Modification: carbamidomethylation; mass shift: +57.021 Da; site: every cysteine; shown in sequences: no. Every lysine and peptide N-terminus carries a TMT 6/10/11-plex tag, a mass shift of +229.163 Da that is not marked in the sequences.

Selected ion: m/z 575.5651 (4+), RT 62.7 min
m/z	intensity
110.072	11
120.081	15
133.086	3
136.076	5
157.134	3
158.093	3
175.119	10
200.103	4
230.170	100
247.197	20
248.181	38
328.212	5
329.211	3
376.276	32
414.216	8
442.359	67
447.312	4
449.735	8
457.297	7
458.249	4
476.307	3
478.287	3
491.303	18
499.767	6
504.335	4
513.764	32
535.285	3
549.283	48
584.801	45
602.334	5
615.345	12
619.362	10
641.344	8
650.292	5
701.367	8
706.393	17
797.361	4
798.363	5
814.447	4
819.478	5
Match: FTHPDAQAALAQLSQDK - high, 99%
Mods: only the fixed ones | Chemical formula: C96[13C]8H165N25[15N]2O31 | Calculated monoisotopic mass: 2298.2374 Da | Error: -2.6 ppm | Intensity explained: 64% | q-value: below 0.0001 | Order taken from the database: F1-T2, P4-D5, A11-Q12
Fragment ions:
110.072	11	imm(H)
120.081	15	imm(F)
133.086	3	n/a
136.076	5	n/a
157.134	3	n/a
158.093	3	n/a
175.119	10	n/a
200.103	4	int AQ
230.170	100	cleaved tag
247.197	20	n/a
248.181	38	n/a
328.212	5	n/a
329.211	3	n/a
376.276	32	y1
414.216	8	b5++
442.359	67	n/a
447.312	4	n/a
449.735	8	b6++
457.297	7	n/a
458.249	4	n/a
476.307	3	n/a
478.287	3	b2
491.303	18	y2
499.767	6	n/a
504.335	4	n/a
513.764	32	b7++
535.285	3	n/a
549.283	48	b8++
584.801	45	b9++
602.334	5	y3-NH3
615.345	12	b3
619.362	10	y3
641.344	8	b10++
650.292	5	n/a
701.367	8	n/a
706.393	17	y4
797.361	4	n/a
798.363	5	n/a
814.447	4	n/a
819.478	5	y5

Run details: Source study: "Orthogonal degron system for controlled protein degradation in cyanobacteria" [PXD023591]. The sample was taken from Synechococcus elongatus PCC 7942 = FACHB-805. Recorded for this sample: strain: PCC 7942; method: TMT labelling, nanoLC-MS/MS Q Exactive HF-X, HCD DDA; mixed conditions: uninduced, 2 h induced, 4 h induced degron system (3 replicates each). Enzyme used for proteolysis: trypsin.